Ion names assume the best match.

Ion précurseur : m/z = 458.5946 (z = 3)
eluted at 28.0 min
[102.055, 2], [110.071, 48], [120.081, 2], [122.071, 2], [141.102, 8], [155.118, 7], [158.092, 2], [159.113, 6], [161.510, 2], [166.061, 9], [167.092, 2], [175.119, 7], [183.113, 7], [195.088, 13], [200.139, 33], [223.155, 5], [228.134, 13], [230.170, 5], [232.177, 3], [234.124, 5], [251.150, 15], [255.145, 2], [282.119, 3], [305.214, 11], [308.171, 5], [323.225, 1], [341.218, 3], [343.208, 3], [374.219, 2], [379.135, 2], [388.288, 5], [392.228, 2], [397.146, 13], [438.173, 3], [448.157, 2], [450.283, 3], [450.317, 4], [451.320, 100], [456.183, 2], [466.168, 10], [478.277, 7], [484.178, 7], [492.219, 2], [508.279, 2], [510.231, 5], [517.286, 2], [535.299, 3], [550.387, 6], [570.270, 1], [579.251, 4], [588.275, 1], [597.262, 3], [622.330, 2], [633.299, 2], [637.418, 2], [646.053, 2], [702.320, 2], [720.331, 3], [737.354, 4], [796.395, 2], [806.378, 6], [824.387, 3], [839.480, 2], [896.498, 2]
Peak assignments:
m/z 451.32: y1+ +K[TMTpro]
m/z 550.39: y2+ +V
m/z 637.42: y3+ +S
m/z 839.48: y5+ +SD
m/z 896.50: y6+ +G
m/z 517.29: y7++ +H
m/z 228.13: b2+ +NI
m/z 341.22: b3+ +I
m/z 478.28: b4+ +H
m/z 535.30: b5+ +G
m/z 622.33: b6+ +S
m/z 737.35: b7+ +D
m/z 824.39: b8+ +S
m/z 508.28: y7-H2O++
m/z 720.33: b7-NH3+
m/z 806.38: b8-H2O+
m/z 200.14: a2+
m/z 450.28: a4+
m/z 796.40: a8+
m/z 167.09: int HG-CO
m/z 195.09: int HG
m/z 223.16: int IH-CO
m/z 251.15: int IH
m/z 282.12: int HGS
m/z 308.17: int IHG
m/z 397.15: int HGSD
m/z 110.07: H immonium
m/z 305.21: whole tag
First choice: NIIHGSDSVK[TMTpro] (0.99)
Calculated monoisotopic mass: 1372.7635 Da | Error: -1.1 ppm | Matched intensity: 70% | Cleavages seen: 8 of 9 | Precursor neutral mass: 1372.762 Da | Order not shown by the fragments: N1-I2

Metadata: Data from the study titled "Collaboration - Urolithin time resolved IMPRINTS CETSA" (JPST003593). Sample species: Homo sapiens. Time-resolved IMPRINTS-CETSA was used to profile changes in protein thermal stability and abundance in HEK293 cells treated with urolithin. Cells from three biological replicates treated with DMSO or urolithin for 30 min, 2 h, 6 h and 12 h were heated and multiplexed with TMT16 labels, and each multiplex was fractionated before LC-MS. HEK293 cells treated, heat-challenged (IMPRINTS-CETSA), soluble proteins digested, TMT16-labelled, pooled and fractionated offline; fractions analysed by LC-MS/MS on a Q Exactive. Recorded for this sample: strain: HEK293; material: cells; fraction: 8. Enzyme: trypsin. The instrument was Q Exactive, and the fragmentation method was HCD.